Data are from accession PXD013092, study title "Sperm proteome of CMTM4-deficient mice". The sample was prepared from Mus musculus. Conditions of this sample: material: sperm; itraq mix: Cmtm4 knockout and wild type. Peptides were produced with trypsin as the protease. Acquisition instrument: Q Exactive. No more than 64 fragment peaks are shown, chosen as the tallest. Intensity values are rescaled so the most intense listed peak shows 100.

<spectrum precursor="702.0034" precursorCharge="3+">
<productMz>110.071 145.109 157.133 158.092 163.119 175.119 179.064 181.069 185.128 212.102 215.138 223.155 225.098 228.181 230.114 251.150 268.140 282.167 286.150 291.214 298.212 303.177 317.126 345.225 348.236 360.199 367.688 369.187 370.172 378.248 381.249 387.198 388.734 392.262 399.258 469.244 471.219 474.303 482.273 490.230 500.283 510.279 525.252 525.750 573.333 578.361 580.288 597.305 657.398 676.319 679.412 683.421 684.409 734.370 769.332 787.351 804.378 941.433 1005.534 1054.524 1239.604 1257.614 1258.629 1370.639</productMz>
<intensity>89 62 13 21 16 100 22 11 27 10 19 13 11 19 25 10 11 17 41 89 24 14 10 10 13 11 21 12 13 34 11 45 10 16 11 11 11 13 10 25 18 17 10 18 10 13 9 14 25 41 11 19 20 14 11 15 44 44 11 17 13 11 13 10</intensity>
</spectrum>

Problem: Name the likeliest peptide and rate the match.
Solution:
1) (itraq4)-HLN(deam)SHMNALHQGMQANR (0.95)

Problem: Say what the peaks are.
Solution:
  175.119 y(1)
  360.199 y(3)
  676.319 y(6)
  804.378 y(7)
  941.433 y(8)
  471.219 y(8) 2+
  1054.524 y(9)
  1239.604 y(11)
  1370.639 y(12)
  282.167 b(1)
  510.279 b(3)
  597.305 b(4)
  734.370 b(5)
  367.688 b(5) 2+
  490.230 b(7) 2+
  525.750 b(8) 2+
  158.092 y(1)-NH3
  787.351 y(7)-NH3
  580.288 b(4)-NH3
  157.133 int AL-CO
  185.128 int AL
  223.155 int LH-CO
  225.098 int SH
  251.150 int LH
  317.126 int MNA
  110.071 immonium H
  145.109 cleaved tag

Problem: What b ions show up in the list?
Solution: b1, b3, b4, b5, b7 and b8.

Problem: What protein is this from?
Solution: Glucose-6-phosphate 1-dehydrogenase X (G6pdx, Q00612), residues 120 to 136.

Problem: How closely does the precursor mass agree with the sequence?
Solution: Compared with the calculated m/z (702.0064), the error amounts to -4.2 ppm.